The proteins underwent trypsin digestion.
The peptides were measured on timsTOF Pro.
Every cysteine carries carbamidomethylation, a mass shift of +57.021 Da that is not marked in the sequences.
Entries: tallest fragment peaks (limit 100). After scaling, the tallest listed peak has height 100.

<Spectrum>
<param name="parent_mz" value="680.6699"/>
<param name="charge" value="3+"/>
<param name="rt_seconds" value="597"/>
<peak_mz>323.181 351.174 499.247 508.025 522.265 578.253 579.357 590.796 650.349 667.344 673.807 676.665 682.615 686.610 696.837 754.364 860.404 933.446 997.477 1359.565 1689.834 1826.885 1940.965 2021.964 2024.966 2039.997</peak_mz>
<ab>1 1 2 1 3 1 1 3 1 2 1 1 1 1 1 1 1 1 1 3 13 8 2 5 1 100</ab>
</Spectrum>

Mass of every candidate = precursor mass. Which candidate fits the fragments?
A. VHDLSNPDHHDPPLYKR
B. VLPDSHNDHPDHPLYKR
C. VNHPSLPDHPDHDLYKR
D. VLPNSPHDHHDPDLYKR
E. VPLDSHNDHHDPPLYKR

Candidate C. Matched b and y ion counts: 3 for A, 3 for B, 12 for C, 8 for D and 3 for E.

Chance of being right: 99%
What each peak is: a3 (323.181), b3 (351.174), b9++ (499.247), y8++ (522.265), internal PDHDL (578.253), y4 (579.357), y9++ (590.796), b12++ (673.807), y11++ (696.837), b15-H2O++ (860.404), b16++ (933.446), b9 (997.477), y14 (1689.834), y15 (1826.885), y16 (1940.965), precursor (2039.997)